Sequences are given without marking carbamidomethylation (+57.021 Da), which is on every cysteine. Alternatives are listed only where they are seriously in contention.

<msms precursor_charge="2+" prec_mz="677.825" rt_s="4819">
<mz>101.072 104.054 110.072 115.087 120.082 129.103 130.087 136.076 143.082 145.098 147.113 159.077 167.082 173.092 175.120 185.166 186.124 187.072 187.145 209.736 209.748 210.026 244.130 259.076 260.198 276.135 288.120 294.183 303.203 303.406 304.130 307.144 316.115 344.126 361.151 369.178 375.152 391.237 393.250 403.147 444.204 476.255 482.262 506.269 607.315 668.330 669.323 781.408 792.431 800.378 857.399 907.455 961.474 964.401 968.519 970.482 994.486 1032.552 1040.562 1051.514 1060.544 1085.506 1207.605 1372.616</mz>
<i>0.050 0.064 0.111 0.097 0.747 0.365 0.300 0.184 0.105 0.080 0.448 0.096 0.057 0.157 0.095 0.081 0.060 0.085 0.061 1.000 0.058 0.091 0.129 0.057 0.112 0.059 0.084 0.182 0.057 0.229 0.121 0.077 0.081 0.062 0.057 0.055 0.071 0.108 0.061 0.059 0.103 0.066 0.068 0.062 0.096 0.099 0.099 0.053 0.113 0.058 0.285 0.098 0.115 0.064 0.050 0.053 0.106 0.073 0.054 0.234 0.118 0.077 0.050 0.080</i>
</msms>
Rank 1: (+27.99)-QFGSDGKTDMLK
Reliability: good
Molecular formula: C57H91N15O21S
Calculated monoisotopic mass: 1353.6235 Da
Matched intensity: 39%
Bonds covered: 9 of 11
Observed mass: 1353.635 Da
Order not shown by the fragments: Q1-F2, G6-K7
Ion assignments:
120.08,F immonium
147.11,y1
129.10,y1-H2O
130.09,y1-NH3
1051.51,y10
304.13,b2
792.43,y7
260.20,y2
391.24,y3
994.49,y9
907.46,y8
607.32,y5
104.05,M immonium
964.40,b9
344.13,b3-NH3
506.27,y4
276.14,a2
361.15,b3
101.07,Q immonium

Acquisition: Sample origin: Drosophila melanogaster. Enzyme used for proteolysis: trypsin. Fragmentation | HCD.